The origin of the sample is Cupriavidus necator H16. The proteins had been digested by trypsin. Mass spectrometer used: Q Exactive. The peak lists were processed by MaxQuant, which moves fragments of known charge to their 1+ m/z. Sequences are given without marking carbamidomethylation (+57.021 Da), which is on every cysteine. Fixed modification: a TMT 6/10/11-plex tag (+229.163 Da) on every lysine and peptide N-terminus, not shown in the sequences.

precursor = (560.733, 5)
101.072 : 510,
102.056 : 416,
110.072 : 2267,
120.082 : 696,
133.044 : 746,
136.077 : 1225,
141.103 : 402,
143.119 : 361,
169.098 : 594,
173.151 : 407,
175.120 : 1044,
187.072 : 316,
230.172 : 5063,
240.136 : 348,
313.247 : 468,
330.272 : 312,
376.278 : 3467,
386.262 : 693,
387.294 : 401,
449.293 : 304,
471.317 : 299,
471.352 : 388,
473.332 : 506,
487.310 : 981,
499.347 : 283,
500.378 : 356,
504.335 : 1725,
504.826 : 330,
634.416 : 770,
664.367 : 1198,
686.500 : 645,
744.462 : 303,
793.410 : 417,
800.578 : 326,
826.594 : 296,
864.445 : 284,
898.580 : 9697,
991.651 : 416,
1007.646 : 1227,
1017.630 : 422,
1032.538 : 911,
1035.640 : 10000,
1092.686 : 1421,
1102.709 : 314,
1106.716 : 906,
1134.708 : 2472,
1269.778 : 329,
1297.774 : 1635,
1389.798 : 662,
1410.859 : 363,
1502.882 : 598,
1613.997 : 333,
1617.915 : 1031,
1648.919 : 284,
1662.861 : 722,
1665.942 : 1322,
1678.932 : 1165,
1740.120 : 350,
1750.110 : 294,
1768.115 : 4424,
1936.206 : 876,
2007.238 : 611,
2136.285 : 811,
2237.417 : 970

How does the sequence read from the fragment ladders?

Precursor m/z = 560.733, charge = 5+, neutral mass = 2798.629 Da.

Beginning at water plus a proton (19.018), read the y ions from the C-terminus:
y1 376.278: +357.260 = K(+229.16)
y2 504.335: +128.057 = Q
y3 664.367: +160.032 = C(+57.02)
y4 793.410: +129.043 = E
y5 864.445: +71.035 = A
y7 1032.538: +168.093 = a gap consistent with A + P
y8 1389.798: +357.260 = K(+229.16)
y9 1502.882: +113.084 = L/I
y10 1665.942: +163.060 = Y
MH+ - last y ion: 1133.69 = an unassigned stretch

b series | from N-terminus | start H+ (1.007):
b2 686.500: +685.493 = a gap consistent with K(+229.16) + V, after taking off the terminal +229.16
b4 898.580: +212.080 = a gap consistent with D + P
b5 1035.640: +137.060 = H
b6 1134.708: +99.068 = V
b7 1297.774: +163.066 = Y
b8 1410.859: +113.085 = L/I
b9 1768.115: +357.256 = K(+229.16)
b11 1936.206: +168.091 = a gap consistent with A + P
b12 2007.238: +71.032 = A
b13 2136.285: +129.047 = E
MH+ minus water minus the last b ion: 645.34 = an unassigned stretch

Putting the steps together: (685.493 Da)(212.080 Da)HVYLK(168.091 Da)AECQK. This is not a full sequence. Mass does not tell L from I, so L stands for either.

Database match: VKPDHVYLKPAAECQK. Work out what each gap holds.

685.493: (tmt)-VK(tmt), 685.489 by calculation
212.080: PD, 212.080 by calculation
168.091: PA, 168.090 by calculation
Whole peptide: calculated 2798.629 Da, measured 2798.629.

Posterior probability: 99%
What each peak is:
1035.640: b5
898.580: b4
230.172: intact tag
1768.115: b9
376.278: y1
1134.708: b6
110.072: immonium H
504.335: y2
1297.774: b7
1665.942: y10
1007.646: a5
136.077: immonium Y
664.367: y3
487.310: y2-NH3
1032.538: y7
1106.716: a6
1936.206: b11
2136.285: b13
634.416: internal YLK
133.044: immonium C(cam)
1389.798: y8
686.500: b2
2007.238: b12
1502.882: y9
169.098: internal PA
101.072: immonium Q
1017.630: b5-H2O
793.410: y4
102.056: immonium E
141.103: internal PA-CO
471.352: internal LK
1410.859: b8
1740.120: a9
240.136: internal PAA
1269.778: a7
1750.110: b9-H2O
1648.919: y10-NH3
864.445: y5